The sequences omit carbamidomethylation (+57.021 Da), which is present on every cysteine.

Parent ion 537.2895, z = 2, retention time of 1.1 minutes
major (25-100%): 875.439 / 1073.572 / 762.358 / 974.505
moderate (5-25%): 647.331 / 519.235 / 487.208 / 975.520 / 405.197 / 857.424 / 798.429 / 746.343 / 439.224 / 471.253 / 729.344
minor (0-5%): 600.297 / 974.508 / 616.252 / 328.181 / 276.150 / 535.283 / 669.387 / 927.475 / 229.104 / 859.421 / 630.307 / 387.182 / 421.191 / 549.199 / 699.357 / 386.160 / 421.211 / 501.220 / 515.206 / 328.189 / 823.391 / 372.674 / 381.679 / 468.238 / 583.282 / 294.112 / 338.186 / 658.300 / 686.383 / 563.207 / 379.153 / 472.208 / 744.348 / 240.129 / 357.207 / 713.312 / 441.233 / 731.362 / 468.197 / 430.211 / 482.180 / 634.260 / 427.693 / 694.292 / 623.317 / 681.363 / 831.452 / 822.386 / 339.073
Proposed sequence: VVIDKNEEK (99%)
PTMs: none
Elemental formula: C46H80N12O17
Monoisotopic mass: 1072.5764 Da
Error: -11.2 ppm
Explained intensity: 71%
Cleavages seen: 8 of 8
Stretches of unproven order: none
Marked peaks: {"y2": 276.150, "int. IDK": 357.207, "y6-H2O++": 372.674, "y6++": 381.679, "y3-H2O": 387.182, "y3": 405.197, "int. IDKN": 471.253, "int. DKNE": 487.208, "y4": 519.235, "y5-NH3": 630.307, "y5": 647.331, "b6": 669.387, "y6-H2O": 744.348, "y6": 762.358, "b7": 798.429, "y7-H2O": 857.424, "y7": 875.439, "b8": 927.475, "y8": 974.508, "precursor": 1073.572}

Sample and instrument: Proteolysis: trypsin.